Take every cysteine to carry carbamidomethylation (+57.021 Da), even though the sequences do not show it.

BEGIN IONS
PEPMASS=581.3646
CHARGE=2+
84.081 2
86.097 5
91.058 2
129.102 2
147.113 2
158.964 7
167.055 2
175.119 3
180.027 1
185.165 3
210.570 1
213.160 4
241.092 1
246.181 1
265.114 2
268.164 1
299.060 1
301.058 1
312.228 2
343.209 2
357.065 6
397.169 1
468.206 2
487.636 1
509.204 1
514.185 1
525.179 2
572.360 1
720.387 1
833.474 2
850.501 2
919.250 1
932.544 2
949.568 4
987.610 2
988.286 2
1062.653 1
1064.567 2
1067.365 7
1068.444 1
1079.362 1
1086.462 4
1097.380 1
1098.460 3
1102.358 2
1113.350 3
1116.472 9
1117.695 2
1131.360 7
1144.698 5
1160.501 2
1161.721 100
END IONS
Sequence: VIVLTHRPAR, confident
Modified residues: none; Precursor mass error: +0.4 ppm; Explained intensity: 59%; Bond coverage: 5 of 9; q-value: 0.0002; Protein: ABC-type nitrate/sulfonate/bicarbonate transport system, ATPase component (NCAV_1206, A0A2K5ARU5); Location: 205-214
Assigned peaks: 175.119 y1, 343.209 y3, 850.501 y7, 949.568 y8, 1062.653 y9, 213.160 b2, 312.228 b3, 987.610 b9, 720.387 y6-NH3, 833.474 y7-NH3, 932.544 y8-NH3, 185.165 a2, 572.360 precursor-H2O(2+), 1161.721 precursor, 86.097 Imm-L/I

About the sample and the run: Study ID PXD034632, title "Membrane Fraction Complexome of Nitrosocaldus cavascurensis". The biological source of the sample is Candidatus Nitrosocaldus cavascurensis. Sample conditions: material: cell membrane fraction; medium: freshwater medium with 1 mM ammonium chloride and 1 mM pyruvate; setting: bioreactor batch culture at 68 °C, pH 7.0; extract: n-dodecyl-beta-D-maltoside solubilized membrane proteins, blue-native PAGE gel bands. Digestion was done with trypsin. Analysis was carried out on Q Exactive HF. These are deconvoluted peaks, so an ion of higher charge, the precursor included, can appear at its 1+ m/z.